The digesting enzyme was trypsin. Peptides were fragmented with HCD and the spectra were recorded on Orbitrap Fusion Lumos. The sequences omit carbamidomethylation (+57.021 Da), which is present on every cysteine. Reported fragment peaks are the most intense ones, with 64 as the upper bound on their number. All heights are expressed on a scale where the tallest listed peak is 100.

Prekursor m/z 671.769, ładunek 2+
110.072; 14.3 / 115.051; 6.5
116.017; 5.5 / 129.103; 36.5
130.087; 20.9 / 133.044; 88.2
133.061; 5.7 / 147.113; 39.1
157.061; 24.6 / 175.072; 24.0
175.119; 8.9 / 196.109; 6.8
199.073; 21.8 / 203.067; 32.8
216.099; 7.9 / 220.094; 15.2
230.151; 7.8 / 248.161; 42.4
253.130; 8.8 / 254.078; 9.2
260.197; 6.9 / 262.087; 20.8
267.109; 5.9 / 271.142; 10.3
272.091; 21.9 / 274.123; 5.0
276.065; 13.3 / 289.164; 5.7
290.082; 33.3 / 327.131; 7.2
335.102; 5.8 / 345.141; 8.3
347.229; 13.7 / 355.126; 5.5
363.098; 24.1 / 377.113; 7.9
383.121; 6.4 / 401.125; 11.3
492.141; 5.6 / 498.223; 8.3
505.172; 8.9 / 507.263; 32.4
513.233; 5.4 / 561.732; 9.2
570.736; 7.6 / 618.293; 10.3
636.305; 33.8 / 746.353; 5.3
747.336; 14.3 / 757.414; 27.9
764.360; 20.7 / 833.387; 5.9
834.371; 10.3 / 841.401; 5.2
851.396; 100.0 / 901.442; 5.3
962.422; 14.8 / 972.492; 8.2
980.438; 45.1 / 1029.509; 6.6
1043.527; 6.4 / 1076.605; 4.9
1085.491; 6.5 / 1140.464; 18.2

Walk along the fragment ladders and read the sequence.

The neutral mass calculated from the precursor m/z 671.769 and charge 2+ is 1341.523 Da.

y ions: C-terminus first, starting mass water plus a proton (19.018):
y1 147.113: +128.095 = K
y2 248.161: +101.048 = T
y3 347.229: +99.068 = V
y4 507.263: +160.034 = C(+57.02)
y5 636.305: +129.042 = E
y6 764.360: +128.055 = Q
y7 851.396: +87.036 = S
y8 980.438: +129.042 = E
y9 1140.464: +160.026 = C(+57.02)
MH+ exceeds the last y ion by 202.07, corresponding to a gap consistent with A + M, or D + S

The b ions, taken from the N-terminus, build up from a proton (1.007):
b2 203.067: +202.060 = a gap consistent with A + M, or D + S
b3 363.098: +160.031 = C(+57.02)
b4 492.141: +129.043 = E

Together the steps give {202.060}CESQECVTK, with each open stretch written as its mass.

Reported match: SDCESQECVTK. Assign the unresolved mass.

202.060 Da is SD, whose residues add up to 202.059.
Its calculated mass is 1341.518 Da, and the precursor gives 1341.523.

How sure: 99%
Assignments:
* 129.103 = y1-H2O
* 130.087 = y1-NH3
* 133.044 = immonium C(cam)
* 147.113 = y1
* 175.072 = a2
* 203.067 = b2
* 216.099 = int SQ
* 230.151 = y2-H2O
* 248.161 = y2
* 262.087 = int CE-CO
* 276.065 = int DC
* 290.082 = int CE
* 327.131 = int ESQ-H2O
* 335.102 = a3
* 345.141 = int ESQ
* 347.229 = y3
* 363.098 = b3
* 377.113 = int CES
* 492.141 = b4
* 505.172 = int CESQ
* 507.263 = y4
* 561.732 = y9-H2O^2+
* 570.736 = y9^2+
* 618.293 = y5-H2O
* 636.305 = y5
* 746.353 = y6-H2O
* 747.336 = y6-NH3
* 764.360 = y6
* 833.387 = y7-H2O
* 834.371 = y7-NH3
* 851.396 = y7
* 962.422 = y8-H2O
* 980.438 = y8
* 1140.464 = y9